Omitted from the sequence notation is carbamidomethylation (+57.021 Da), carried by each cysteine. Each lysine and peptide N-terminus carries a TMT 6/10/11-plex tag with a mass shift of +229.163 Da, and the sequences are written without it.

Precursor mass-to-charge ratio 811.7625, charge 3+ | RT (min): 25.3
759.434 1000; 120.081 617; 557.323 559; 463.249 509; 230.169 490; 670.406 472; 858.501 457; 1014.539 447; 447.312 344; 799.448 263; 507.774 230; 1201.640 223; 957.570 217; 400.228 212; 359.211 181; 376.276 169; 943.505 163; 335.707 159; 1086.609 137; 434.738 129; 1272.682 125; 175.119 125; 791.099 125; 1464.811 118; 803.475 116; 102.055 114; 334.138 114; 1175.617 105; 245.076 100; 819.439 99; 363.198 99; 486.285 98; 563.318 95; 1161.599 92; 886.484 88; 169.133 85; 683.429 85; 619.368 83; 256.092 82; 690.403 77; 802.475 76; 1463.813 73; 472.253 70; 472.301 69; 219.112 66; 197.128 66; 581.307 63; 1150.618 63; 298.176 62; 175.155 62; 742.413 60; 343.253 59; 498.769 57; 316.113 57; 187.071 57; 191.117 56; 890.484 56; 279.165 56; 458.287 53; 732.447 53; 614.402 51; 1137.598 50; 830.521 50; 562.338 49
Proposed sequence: ANAAIESGAFADEVVPVTVSTR [0.99]
Chemical formula: C103[13C]4H174N27[15N]O36 | Theoretical neutral mass: 2432.2750 Da | Mass error: -3.8 ppm | Share of listed intensity explained: 64% | Bond coverage: 16 of 21 | Source protein: Acetyl-CoA C-acyltransferase (D0Y83_11465, A0A222EVD0) | Location: 193-214 | Organism: Qipengyuania flava | Measured neutral mass: 2432.266 Da | Order taken from the database: A1-A3, P16-V17, T18-V19, S20-T21
Assignments:
759.434 1000 "y7"; 120.081 617 "Imm-F"; 557.323 559 "b4"; 463.249 509 "?"; 230.169 490 "whole tag"; 670.406 472 "b5"; 858.501 457 "y8"; 1014.539 447 "b9"; 447.312 344 "?"; 799.448 263 "b6"; 507.774 230 "?"; 1201.640 223 "y11"; 957.570 217 "y9"; 400.228 212 "?"; 359.211 181 "?"; 376.276 169 "?"; 943.505 163 "b8"; 335.707 159 "?"; 1086.609 137 "y10"; 434.738 129 "?"; 1272.682 125 "y12"; 175.119 125 "y1"; 791.099 125 "?"; 1464.811 118 "?"; 803.475 116 "?"; 102.055 114 "Imm-E"; 334.138 114 "int. FAD"; 1175.617 105 "?"; 245.076 100 "int. DE"; 819.439 99 "?"; 363.198 99 "y3"; 486.285 98 "b3"; 563.318 95 "y5"; 1161.599 92 "b10"; 886.484 88 "b7"; 169.133 85 "int. VP-28"; 683.429 85 "?"; 619.368 83 "?"; 256.092 82 "?"; 690.403 77 "?"; 802.475 76 "?"; 1463.813 73 "?"; 472.253 70 "?"; 472.301 69 "?"; 219.112 66 "int. AF"; 197.128 66 "int. VP"; 581.307 63 "?"; 1150.618 63 "?"; 298.176 62 "int. PVT"; 175.155 62 "?"; 742.413 60 "y7-17"; 343.253 59 "?"; 498.769 57 "?"; 316.113 57 "int. ADE"; 187.071 57 "int. AD"; 191.117 56 "int. AF-28"; 890.484 56 "?"; 279.165 56 "?"; 458.287 53 "a3"; 732.447 53 "?"; 614.402 51 "?"; 1137.598 50 "?"; 830.521 50 "?"; 562.338 49 "?"

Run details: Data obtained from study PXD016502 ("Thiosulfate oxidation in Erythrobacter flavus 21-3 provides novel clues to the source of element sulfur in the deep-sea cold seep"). The sample analysed here came from Qipengyuania flava. Conditions of this sample: strain: 21-3; genome: CP032228; material: cells; genotype: wild type; medium: 2216E marine broth in artificial seawater. Proteolysis: trypsin. Spectra from Q Exactive Plus, fragmentation method HCD.